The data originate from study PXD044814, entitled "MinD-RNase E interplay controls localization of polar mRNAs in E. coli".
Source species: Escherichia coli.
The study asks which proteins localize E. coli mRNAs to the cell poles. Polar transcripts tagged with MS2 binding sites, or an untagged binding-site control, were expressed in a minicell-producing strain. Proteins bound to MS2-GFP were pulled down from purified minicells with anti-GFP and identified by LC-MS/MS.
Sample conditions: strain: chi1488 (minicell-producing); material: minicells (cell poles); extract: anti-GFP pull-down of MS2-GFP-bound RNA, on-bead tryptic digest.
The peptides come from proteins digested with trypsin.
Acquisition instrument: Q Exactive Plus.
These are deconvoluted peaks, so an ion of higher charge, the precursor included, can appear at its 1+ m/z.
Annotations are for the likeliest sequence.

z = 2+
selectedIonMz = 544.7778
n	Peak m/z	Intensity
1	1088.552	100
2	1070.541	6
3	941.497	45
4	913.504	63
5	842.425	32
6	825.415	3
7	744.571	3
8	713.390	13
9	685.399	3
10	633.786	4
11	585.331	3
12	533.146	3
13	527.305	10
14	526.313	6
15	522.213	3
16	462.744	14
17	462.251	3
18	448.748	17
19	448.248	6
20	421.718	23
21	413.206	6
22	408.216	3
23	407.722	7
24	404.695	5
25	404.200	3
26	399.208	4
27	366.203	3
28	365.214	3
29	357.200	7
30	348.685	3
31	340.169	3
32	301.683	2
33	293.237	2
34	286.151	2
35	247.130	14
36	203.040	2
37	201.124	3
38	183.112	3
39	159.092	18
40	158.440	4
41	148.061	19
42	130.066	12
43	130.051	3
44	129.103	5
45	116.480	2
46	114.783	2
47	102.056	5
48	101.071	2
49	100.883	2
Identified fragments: {"101.071": "imm. Q", "102.056": "imm. E", "130.051": "y(1)-H2O", "148.061": "y(1)", "159.092": "imm. W", "247.130": "y(2)", "348.685": "b(5)-NH3^2", "357.200": "b(5)^2", "413.206": "b(6)-NH3^2", "421.718": "b(6)^2", "462.251": "b(7)-H2O^2", "462.744": "b(7)-NH3^2", "585.331": "b(4)", "713.390": "b(5)", "825.415": "b(6)-NH3", "842.425": "b(6)", "913.504": "a(7)", "941.497": "b(7)", "1088.552": "parent"}
First choice: RKNWQEVE
Probability: 0.98
PTMs: none
Calculated mass: 1087.5411 Da
Precursor mass error: -0.0 ppm
Matched intensity: 74%
Backbone bonds with an ion: 4 of 7
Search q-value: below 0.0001
From protein: Quinone-dependent D-lactate dehydrogenase (dld, P06149)
Location: 564-571
Order not shown by the fragments: R1-W4